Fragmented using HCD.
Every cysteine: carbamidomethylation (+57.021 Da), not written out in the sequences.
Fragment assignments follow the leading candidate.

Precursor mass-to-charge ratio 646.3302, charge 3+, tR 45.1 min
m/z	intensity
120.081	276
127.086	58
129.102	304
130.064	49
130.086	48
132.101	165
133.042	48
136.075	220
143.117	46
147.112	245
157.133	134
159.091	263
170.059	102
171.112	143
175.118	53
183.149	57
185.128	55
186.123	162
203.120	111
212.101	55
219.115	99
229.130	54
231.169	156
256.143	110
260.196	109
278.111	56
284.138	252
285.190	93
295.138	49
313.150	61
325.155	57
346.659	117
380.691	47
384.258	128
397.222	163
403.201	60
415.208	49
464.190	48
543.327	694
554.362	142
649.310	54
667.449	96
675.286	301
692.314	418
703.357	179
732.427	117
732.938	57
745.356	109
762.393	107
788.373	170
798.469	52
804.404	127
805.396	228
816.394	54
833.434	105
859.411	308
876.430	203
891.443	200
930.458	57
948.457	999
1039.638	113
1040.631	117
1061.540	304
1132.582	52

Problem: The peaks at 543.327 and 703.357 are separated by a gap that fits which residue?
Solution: The spacing comes out at 160.030. That corresponds to cysteine (C) with carbamidomethylation, residue mass 160.031.

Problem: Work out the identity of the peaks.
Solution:
129.102 → y1-H2O
130.086 → y1-NH3
133.042 → immonium C(cam)
136.075 → immonium Y
143.117 → int. IG-CO
147.112 → y1
157.133 → int. LA-CO
159.091 → immonium W
171.112 → int. IG
185.128 → int. LA
212.101 → b2-NH3
229.130 → b2
256.143 → int. PW-CO
260.196 → y2
278.111 → int. YN
284.138 → int. PW
346.659 → b5++
397.222 → int. PWL
403.201 → b6++
415.208 → b3
464.190 → int. WYN
543.327 → y4
675.286 → b5-NH3
692.314 → b5
703.357 → y5
788.373 → b6-NH3
804.404 → y6
805.396 → b6
859.411 → b7-NH3
876.430 → b7
891.443 → y7
948.457 → y8
1061.540 → y9
1132.582 → y10

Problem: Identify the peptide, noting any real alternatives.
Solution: (carb)-GKWYNLAIGSTCPWLK (0.99)

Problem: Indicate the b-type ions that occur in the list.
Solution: b2, b3, b5, b6 and b7.

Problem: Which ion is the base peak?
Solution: m/z 948.457: y8, the last 8 residues (GSTCPWLK), charge 1+.

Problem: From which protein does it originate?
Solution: Protein AMBP (AMBP, P02760), residues 42 to 57.

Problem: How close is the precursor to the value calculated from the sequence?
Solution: Expected m/z 646.3295; deviation +1.2 ppm.